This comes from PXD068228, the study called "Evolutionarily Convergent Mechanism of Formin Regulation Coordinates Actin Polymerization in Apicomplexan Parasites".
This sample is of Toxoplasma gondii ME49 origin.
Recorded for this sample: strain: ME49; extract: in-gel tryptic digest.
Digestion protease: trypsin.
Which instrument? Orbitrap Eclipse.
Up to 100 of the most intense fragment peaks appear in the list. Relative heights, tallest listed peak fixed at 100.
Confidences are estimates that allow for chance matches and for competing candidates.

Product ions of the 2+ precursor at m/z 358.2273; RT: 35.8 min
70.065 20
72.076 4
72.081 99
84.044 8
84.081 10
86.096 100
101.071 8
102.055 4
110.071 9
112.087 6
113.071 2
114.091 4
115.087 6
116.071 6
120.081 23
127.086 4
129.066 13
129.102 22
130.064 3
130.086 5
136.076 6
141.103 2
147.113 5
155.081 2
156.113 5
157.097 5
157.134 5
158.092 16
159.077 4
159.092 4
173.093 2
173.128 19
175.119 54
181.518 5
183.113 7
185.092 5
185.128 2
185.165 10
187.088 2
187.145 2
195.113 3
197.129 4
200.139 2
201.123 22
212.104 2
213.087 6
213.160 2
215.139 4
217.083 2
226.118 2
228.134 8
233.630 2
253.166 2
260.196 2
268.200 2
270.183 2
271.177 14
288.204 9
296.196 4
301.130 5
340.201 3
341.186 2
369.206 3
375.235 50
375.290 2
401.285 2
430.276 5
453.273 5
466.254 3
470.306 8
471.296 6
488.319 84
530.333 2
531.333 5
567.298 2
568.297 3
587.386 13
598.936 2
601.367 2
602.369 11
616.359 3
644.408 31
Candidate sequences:
  AGVLSLR, probability 0.99
Modifications: none
Theoretical neutral mass: 714.4388 Da
Mass error: +1.7 ppm
Bonds covered: 6 of 6
From protein: START domain-containing protein (TGME49_228130, S8G6G5)
Protein's organism: Toxoplasma gondii
Order taken from the database: none
Peak assignments:
- y1, 175.119
- y2, 288.204
- y3, 375.235
- y4, 488.319
- y5, 587.386
- y6, 644.408
- b2, 129.066
- b3, 228.134
- y1-NH3, 158.092
- y2-NH3, 271.177
- y4-H2O, 470.306
- y4-NH3, 471.296
- a2, 101.071
- a3, 200.139
- internal GV-CO, 129.102
- internal GV, 157.097
- internal LS-CO, 173.128
- internal LS-H2O, 183.113
- internal VL-CO, 185.165
- internal LS, 201.123
- internal VL, 213.160
- internal GVL, 270.183
- imm(V), 72.081
- imm(L/I), 86.096
- imm(R-NH3), 112.087